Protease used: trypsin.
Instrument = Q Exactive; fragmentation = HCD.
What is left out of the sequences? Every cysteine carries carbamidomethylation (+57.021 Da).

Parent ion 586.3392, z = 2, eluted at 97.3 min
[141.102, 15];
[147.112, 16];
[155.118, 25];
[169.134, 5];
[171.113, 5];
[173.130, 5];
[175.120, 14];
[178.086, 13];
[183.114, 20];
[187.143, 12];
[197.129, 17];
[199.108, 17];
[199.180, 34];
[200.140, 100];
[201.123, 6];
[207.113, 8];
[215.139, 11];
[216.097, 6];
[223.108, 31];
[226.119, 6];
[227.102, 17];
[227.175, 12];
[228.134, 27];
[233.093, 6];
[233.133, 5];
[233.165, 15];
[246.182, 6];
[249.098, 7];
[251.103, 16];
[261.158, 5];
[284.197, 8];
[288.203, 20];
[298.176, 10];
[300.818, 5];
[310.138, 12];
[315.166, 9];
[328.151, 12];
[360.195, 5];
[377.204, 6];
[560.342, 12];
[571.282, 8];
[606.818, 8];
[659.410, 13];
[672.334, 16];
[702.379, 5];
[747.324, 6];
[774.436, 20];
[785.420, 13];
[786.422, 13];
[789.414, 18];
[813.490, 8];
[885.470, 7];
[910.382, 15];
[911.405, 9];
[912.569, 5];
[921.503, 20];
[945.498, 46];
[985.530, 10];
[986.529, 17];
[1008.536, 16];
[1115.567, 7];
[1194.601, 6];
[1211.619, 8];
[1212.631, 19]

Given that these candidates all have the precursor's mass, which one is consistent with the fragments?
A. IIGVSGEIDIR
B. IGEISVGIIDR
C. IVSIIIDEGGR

Select A (IIGVSGEIDIR).

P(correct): 0.99
Peaks accounted for:
175.120: y1
199.180: a2
227.175: b2
284.197: b3
288.203: y2
702.379: y6
789.414: y7
945.498: y9